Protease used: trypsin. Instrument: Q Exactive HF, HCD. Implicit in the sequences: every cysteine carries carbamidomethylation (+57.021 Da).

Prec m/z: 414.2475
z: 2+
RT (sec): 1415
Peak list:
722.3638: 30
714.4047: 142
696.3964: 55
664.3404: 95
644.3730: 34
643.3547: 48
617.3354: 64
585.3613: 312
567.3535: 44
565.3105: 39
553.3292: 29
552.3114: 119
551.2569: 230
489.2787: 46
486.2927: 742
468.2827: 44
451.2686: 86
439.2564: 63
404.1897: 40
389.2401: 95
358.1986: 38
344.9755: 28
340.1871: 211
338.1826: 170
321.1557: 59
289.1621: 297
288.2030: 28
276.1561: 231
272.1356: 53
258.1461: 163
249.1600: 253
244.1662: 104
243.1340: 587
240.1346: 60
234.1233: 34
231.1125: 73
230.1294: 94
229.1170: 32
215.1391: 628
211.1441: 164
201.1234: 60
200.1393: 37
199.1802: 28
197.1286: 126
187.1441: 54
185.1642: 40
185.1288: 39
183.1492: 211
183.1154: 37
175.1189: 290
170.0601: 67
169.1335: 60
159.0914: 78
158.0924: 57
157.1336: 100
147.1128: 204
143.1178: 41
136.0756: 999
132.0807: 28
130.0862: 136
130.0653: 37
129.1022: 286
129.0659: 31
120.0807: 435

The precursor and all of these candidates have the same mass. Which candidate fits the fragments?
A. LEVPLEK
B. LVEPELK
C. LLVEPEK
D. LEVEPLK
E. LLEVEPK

Option: A; peptide: LEVPLEK. b and y ions matched: 8 for A, 5 for B, 3 for C, 5 for D and 3 for E.

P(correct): 0.99
Assigned peaks: 147.1128 y1 +K, 276.1561 y2 +E, 389.2401 y3 +L, 486.2927 y4 +P, 585.3613 y5 +V, 714.4047 y6 +E, 243.1340 b2 +LE, 439.2564 b4 +VP, 129.1022 y1-H2O, 130.0862 y1-NH3, 258.1461 y2-H2O, 468.2827 y4-H2O, 567.3535 y5-H2O, 696.3964 y6-H2O, 215.1391 a2, 340.1871 internal-PLE